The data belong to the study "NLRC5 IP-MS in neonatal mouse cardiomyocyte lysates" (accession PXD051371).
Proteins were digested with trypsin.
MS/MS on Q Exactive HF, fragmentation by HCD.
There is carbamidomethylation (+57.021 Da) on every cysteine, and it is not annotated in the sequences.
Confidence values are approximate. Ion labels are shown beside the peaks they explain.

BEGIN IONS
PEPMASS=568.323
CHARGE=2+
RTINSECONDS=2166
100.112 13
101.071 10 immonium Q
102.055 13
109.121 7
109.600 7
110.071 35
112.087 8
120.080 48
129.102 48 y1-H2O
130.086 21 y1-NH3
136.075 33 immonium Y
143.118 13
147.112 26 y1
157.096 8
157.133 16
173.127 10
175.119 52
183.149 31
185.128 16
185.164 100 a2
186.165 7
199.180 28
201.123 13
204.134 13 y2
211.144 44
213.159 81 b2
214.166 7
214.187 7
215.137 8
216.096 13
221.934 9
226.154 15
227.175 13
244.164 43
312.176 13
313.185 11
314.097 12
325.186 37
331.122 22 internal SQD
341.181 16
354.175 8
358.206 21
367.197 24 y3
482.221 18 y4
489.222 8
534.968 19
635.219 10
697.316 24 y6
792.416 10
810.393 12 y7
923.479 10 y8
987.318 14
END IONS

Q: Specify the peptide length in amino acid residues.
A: Residue count: 10.

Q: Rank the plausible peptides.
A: VLLLSQDYGK
Assignment confidence: 0.99